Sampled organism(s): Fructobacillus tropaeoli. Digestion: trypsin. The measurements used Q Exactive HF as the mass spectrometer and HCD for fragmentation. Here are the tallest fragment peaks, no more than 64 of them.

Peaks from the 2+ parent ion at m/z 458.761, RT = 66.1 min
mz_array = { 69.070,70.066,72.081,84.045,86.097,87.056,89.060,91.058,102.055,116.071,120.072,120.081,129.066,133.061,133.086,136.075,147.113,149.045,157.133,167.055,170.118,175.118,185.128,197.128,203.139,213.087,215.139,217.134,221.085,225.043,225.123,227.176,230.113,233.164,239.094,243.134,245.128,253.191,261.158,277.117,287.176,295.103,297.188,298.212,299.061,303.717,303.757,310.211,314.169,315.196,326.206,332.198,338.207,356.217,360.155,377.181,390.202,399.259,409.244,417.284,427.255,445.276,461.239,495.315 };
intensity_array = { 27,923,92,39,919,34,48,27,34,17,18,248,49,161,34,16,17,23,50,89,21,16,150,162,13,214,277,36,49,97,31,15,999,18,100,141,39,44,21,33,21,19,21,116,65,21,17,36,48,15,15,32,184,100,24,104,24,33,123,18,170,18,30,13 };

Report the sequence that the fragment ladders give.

For the precursor at m/z 458.761 in charge state 2+, the neutral mass is 915.507 Da.

From a start of water plus a proton (19.018), the y ions read from the C-terminal end:
y1 133.061: +114.043 = N
y2 230.113: +97.052 = P
y3 377.181: +147.068 = F
MH+ minus the last y ion: 539.33 = a gap that this step does not resolve

In the b series, reading runs from the N-terminus and begins at a proton (1.007):
b2 243.134: +242.127 = a gap that fits E + L/I, or K + N (order open)
b3 356.217: +113.083 = L/I
b4 427.255: +71.038 = A

b 427.255 plus y 377.181 differs from the neutral mass plus two protons by 113.09 = L/I

That gives [gap 242.127]LALFPN; these steps do not settle the rest. I and L are not distinguished.

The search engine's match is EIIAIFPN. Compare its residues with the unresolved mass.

EI weighs 242.127, for the gap of 242.127.
Whole peptide: calculated 915.507 Da, measured 915.507.

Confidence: firm, 99%
Annotated peaks: 133.061 y1 +N, 230.113 y2 +P, 377.181 y3 +F, 243.134 b2 +EI, 356.217 b3 +I, 427.255 b4 +A, 213.087 y2-NH3, 360.155 y3-NH3, 225.123 b2-H2O, 338.207 b3-H2O, 409.244 b4-H2O, 102.055 a1, 215.139 a2, 399.259 a4, 157.133 internal-IA-CO, 185.128 internal-IA, 217.134 internal-FP-CO, 227.176 internal-II, 233.164 internal-IF-CO, 245.128 internal-FP, 261.158 internal-IF, 298.212 internal-IIA, 332.198 internal-AIF, 70.066 imm. P, 84.045 imm. E-H2O, 86.097 imm. L/I, 87.056 imm. N, 120.081 imm. F